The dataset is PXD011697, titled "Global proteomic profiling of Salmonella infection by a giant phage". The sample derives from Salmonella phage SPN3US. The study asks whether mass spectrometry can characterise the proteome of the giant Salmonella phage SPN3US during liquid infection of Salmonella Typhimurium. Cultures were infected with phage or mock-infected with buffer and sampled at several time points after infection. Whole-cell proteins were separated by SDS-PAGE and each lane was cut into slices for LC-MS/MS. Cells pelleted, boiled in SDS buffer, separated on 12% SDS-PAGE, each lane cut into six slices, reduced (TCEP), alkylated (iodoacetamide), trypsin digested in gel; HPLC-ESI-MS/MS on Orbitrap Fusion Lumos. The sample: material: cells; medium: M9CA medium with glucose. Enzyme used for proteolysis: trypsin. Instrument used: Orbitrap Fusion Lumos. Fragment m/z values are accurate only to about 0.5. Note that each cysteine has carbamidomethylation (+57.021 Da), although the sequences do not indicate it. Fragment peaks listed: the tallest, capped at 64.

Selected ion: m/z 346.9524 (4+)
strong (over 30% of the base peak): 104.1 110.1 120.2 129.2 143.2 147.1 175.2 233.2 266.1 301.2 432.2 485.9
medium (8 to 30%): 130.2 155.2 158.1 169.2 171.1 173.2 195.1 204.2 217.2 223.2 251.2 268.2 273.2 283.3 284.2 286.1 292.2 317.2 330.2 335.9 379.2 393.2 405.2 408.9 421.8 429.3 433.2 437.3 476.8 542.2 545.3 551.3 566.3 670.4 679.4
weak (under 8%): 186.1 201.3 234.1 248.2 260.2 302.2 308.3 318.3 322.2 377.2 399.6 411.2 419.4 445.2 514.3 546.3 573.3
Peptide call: IGIMPGHIHKPGK (0.99)
PTMs: none
Chemical formula: C63H105N19O14S
Calculated mass: 1383.7809 Da
Error: -0.3 ppm
Intensity explained: 41%
Cleavages seen: 10 of 12
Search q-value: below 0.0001
What each peak is: 104.1 = imm M; 110.1 = imm H; 129.2 = y1-H2O; 143.2 = a2; 147.1 = y1; 171.1 = b2; 186.1 = y2-H2O; 204.2 = y2; 301.2 = y3; 408.9 = y7(2+); 411.2 = y4-H2O; 429.3 = y4; 437.3 = y8(2+); 485.9 = y9(2+); 551.3 = y10(2+) or b6-H2O; 566.3 = y5; 679.4 = y6